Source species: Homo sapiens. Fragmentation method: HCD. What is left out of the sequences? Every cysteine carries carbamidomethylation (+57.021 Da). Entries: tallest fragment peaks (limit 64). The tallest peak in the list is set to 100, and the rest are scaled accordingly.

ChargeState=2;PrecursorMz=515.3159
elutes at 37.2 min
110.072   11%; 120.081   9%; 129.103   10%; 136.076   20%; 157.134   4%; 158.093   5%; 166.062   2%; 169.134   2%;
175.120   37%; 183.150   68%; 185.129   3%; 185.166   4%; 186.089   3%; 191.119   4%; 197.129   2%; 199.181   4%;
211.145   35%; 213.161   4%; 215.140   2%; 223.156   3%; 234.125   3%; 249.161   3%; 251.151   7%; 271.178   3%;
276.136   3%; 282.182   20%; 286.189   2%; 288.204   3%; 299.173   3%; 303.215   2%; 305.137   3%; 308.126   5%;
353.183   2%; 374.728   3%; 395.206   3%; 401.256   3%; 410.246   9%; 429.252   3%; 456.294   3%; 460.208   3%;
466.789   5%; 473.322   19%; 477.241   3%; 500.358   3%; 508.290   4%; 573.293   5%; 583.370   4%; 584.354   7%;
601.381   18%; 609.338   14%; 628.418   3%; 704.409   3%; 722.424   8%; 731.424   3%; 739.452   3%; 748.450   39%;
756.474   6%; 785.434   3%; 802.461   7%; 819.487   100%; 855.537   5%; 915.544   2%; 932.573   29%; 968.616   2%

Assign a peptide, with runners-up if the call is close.
PLAFQGLKR, probability 0.99

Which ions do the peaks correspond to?
175.120  y1
303.215  y2
473.322  y4
601.381  y5
748.450  y6
374.728  y6++
819.487  y7
410.246  y7++
932.573  y8
466.789  y8++
211.145  b2
282.182  b3
429.252  b4
158.093  y1-NH3
286.189  y2-NH3
456.294  y4-NH3
584.354  y5-NH3
731.424  y6-NH3
802.461  y7-NH3
915.544  y8-NH3
183.150  a2
401.256  a4
157.134  int. LA-CO
185.129  int. LA
186.089  int. QG
276.136  int. FQ
299.173  int. QGL
120.081  immonium F